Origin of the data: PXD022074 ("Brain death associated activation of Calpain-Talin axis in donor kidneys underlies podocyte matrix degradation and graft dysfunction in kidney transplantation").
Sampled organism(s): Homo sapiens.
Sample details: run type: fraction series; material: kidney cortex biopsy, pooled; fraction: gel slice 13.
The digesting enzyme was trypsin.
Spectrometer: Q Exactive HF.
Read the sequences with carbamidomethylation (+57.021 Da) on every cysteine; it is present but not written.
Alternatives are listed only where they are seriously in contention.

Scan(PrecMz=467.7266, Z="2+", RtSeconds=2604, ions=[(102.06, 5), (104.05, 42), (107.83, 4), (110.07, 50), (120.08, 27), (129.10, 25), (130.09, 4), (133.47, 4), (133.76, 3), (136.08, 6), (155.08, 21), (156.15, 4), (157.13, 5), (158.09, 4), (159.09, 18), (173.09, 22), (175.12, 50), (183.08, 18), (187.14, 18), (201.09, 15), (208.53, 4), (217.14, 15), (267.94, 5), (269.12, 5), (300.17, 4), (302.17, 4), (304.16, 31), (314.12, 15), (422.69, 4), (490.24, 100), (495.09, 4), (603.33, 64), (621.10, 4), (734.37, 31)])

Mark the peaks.
y1 at 175.12 | y2 at 304.16 | y3 at 490.24 | y4 at 603.33 | y4^2 at 302.17 | y5 at 734.37 | b2 at 201.09 | y1-NH3 at 158.09 | b2-H2O at 183.08 | b3-H2O at 314.12 | a1 at 102.06 | a2 at 173.09 | immonium M at 104.05 | immonium W at 159.09

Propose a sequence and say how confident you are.
* EAMLWER	99%